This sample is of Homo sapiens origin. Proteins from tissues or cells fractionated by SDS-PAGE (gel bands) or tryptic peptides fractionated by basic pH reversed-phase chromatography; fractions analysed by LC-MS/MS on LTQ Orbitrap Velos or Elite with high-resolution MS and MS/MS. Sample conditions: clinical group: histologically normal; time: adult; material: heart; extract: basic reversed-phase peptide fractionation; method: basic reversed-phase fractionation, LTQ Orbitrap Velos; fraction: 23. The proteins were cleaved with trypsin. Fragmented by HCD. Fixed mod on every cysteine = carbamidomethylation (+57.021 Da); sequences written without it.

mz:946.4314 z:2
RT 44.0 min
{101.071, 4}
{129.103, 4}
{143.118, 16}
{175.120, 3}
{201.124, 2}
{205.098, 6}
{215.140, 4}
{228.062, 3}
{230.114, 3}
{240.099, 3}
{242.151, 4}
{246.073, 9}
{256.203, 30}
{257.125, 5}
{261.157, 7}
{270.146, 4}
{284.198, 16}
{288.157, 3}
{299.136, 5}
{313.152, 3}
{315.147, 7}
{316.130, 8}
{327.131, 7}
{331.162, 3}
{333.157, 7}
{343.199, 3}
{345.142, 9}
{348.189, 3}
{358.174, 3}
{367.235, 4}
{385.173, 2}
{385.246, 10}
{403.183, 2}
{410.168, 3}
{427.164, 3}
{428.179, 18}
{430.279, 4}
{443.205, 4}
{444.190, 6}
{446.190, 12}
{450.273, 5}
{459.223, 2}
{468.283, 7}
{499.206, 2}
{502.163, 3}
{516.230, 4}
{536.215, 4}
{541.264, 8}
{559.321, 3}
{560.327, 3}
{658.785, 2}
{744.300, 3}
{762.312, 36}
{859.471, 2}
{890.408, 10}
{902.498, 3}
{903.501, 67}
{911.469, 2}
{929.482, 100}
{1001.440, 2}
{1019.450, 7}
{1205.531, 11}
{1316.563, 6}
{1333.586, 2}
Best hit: [Carbamyl]-DSVTLQWEKPECDGGK
ID confidence: 0.99
Precursor error: +3.4 ppm
Backbone bonds with an ion: 10 of 15
Protein's organism: Homo sapiens
Neutral mass: 1890.848 Da
Labelled peaks:
| m/z | ion |
|---|---|
| 101.071 | imm. Q |
| 129.103 | y1-18 |
| 228.062 | b2-18 |
| 246.073 | b2 |
| 261.157 | y3 |
| 270.146 | internal-SVT-18 |
| 288.157 | internal-SVT |
| 327.131 | b3-18 |
| 343.199 | internal-TLQ |
| 345.142 | b3 |
| 358.174 | y4-18 |
| 428.179 | b4-18 |
| 444.190 | internal-QWE |
| 446.190 | b4 |
| 502.163 | internal-PECD |
| 536.215 | y5 |
| 541.264 | b5-18 |
| 658.785 | y11-17(2+) |
| 744.300 | y7-18 |
| 762.312 | y7 |
| 890.408 | y8 |
| 1001.440 | y9-18 |
| 1019.450 | y9 |
| 1205.531 | y10 |
| 1316.563 | y11-17 |
| 1333.586 | y11 |